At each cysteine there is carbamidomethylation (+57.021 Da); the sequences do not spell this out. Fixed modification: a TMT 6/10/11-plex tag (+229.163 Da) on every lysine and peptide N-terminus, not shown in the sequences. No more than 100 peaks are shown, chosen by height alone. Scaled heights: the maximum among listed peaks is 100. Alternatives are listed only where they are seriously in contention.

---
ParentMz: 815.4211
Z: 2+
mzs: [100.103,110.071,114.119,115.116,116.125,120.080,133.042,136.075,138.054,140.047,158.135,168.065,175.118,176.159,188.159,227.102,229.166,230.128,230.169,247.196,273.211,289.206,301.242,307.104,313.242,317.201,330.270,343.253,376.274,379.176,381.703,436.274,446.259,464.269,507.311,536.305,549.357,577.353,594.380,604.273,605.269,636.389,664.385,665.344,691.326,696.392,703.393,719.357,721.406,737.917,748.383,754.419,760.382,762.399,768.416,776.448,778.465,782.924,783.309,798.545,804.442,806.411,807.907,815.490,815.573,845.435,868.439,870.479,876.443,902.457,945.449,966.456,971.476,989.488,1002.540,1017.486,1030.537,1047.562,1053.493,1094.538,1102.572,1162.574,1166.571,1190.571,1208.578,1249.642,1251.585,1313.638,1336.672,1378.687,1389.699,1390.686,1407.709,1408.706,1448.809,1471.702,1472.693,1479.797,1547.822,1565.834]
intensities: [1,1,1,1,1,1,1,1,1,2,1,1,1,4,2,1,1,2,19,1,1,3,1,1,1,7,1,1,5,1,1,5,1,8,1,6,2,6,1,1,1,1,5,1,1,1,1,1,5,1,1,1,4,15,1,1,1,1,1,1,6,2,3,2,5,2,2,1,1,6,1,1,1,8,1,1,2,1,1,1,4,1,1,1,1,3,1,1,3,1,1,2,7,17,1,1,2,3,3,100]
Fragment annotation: 376.274 = y1 +K, 536.305 = y2 +C, 665.344 = y3 +E, 762.399 = y4 +P, 966.456 = y6 +GM[+15.9949], 1053.493 = y7 +S, 1166.571 = y8 +L, 1313.638 = y9 +F, 317.201 = b1 +S, 464.269 = b2 +F, 577.353 = b3 +L, 664.385 = b4 +S, 721.406 = b5 +G, 868.439 = b6 +M[+15.9949], 1094.538 = b8 +PE, 845.435 = y5-64, 902.457 = y6-64, 989.488 = y7-64, 1102.572 = y8-64, 1249.642 = y9-64, 446.259 = b2-18, 703.393 = b5-18, 804.442 = b6-64, 1030.537 = b8-64, 1190.571 = b9-64, 289.206 = a1, 436.274 = a2, 549.357 = a3, 636.389 = a4, 806.411 = precursor-18^2, 120.080 = immonium F, 133.042 = immonium C(cam), 230.169 = whole tag
Interpretation: SFLSGM[+15.9949]PECK [very strong, 99%]
PTMs: oxidation on M6 | Elemental formula: C65[13C]8H118N14[15N]2O21S2 | Calculated mass: 1628.8308 Da | Precursor mass error: -1.9 ppm | Matched intensity: 40% | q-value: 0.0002 | Source protein: MHD domain-containing protein (NEMVEDRAFT_v1g102934, A7S370) | Protein's organism: Nematostella vectensis | Measured neutral mass: 1628.828 Da

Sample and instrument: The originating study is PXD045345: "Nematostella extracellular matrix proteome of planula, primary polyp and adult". The sample was obtained from Nematostella vectensis. The study defines the extracellular matrix proteome (matrisome) of the sea anemone Nematostella vectensis and how it changes across life stages. Decellularized mesoglea from planula larvae (3 dpf), primary polyps (10 dpf) and adults was analysed in biological triplicates by TMT9plex quantitative proteomics with high pH fractionation. The sample: material: decellularized mesoglea (extracellular matrix). Proteins were digested with trypsin. Source instrument: Q Exactive.